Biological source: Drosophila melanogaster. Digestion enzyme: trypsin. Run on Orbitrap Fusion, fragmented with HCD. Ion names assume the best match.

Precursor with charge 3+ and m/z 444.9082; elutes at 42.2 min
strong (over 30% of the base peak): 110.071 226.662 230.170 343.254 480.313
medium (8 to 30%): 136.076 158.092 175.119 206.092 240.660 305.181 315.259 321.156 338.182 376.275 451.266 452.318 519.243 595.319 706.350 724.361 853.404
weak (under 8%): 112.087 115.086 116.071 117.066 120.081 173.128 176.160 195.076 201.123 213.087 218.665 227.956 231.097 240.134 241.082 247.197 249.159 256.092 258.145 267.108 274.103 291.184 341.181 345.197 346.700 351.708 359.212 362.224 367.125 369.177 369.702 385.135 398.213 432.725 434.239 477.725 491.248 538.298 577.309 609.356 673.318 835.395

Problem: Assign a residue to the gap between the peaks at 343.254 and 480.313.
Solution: Here the gap is 137.059, a match for histidine (H) with its residue mass of 137.059.

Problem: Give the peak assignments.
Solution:
ion	m/z
y1	175.119
y2	338.182
y3	451.266
y4	538.298
y5	595.319
y6	724.361
y7	853.404
b1	343.254
b2	480.313
b2^2+	240.660
b3	609.356
b3^2+	305.181
b4^2+	369.702
b5^2+	398.213
y1-NH3	158.092
y2-NH3	321.156
y3-NH3	434.239
y5-H2O	577.309
y6-H2O	706.350
y7-H2O	835.395
b6-H2O^2+	432.725
a1	315.259
a2	452.318
internal SI-CO	173.128
internal SI	201.123
internal GSI-H2O	240.134
internal EGS-H2O	256.092
internal GSI	258.145
internal HE	267.108
internal EGS	274.103
Imm-H	110.071
Imm-R-NH3	112.087
Imm-Y	136.076
whole tag	230.170

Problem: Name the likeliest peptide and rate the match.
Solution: (tmt)-LHEEGSIYR (0.99)